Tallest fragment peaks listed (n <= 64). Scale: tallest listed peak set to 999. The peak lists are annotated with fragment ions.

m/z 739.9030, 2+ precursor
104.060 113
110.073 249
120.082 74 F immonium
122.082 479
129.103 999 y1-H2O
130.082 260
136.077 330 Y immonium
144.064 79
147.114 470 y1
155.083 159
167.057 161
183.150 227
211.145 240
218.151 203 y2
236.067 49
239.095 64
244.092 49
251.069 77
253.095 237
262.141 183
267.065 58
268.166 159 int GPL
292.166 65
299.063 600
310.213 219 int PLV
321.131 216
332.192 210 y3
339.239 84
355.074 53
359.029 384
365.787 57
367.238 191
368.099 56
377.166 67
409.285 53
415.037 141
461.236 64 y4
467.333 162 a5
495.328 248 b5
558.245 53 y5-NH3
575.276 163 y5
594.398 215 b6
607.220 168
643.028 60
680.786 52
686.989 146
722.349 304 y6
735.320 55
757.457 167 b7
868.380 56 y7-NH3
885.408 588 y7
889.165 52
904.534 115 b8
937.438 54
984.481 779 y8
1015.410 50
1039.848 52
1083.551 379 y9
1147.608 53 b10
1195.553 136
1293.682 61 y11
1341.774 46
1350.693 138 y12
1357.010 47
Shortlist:
1. KGPLVVYFNENAK, 0.99
Formula: C69H107N17O19 | Calculated monoisotopic mass: 1477.7929 Da | Taxon: Paramecium tetraurelia | Residues the ladder does not order: P3-L4

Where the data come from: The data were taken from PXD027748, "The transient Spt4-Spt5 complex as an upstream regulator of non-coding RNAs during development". The origin of the sample is Paramecium tetraurelia. Enzyme: trypsin. Instrument = Q Exactive.